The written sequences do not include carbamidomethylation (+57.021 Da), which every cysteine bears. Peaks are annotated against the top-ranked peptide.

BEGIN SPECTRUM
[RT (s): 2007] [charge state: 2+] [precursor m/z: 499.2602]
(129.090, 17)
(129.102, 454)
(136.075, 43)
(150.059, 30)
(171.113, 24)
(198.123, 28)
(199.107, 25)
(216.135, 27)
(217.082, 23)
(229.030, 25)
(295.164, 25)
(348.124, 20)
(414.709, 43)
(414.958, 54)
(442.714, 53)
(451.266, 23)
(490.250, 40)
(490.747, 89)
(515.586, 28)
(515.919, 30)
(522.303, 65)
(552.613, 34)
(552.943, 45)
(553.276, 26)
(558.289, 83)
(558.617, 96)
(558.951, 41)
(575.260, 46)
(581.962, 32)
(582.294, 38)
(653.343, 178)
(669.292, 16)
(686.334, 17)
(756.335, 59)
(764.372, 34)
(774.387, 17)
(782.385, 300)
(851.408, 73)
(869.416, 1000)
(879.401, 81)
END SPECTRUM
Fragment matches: {"295.16": "y2 +YL", "451.27": "y3 +R", "522.30": "y4 +A", "653.34": "y5 +M", "782.39": "y6 +E", "869.42": "y7 +S", "216.14": "b2 +KS", "764.37": "y6-H2O", "851.41": "y7-H2O", "198.12": "b2-H2O", "199.11": "b2-NH3", "686.33": "b6-NH3", "490.25": "precursor-H2O++", "490.75": "precursor-NH3++", "217.08": "int(SE)", "348.12": "int(SEM)", "136.08": "imm Y"}
Possible peptides: {"KSEMARYL": "near certain"}
Calculated monoisotopic mass: 996.5063 Da
Precursor mass error: -0.4 ppm
Intensity explained: 59%
Bonds covered: 6 of 7
Organism: Homo sapiens
Observed mass: 996.506 Da
Order not fixed by the main ion series: Y7-L8

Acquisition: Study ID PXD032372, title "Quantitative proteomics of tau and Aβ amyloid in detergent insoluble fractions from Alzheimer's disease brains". In terms of species, the sample is from Homo sapiens. Sample details: material: frontal cortex; clinical group: Alzheimer's disease. Protease used: Lys-N. Fragment spectra were generated by HCD and measured on Orbitrap Eclipse.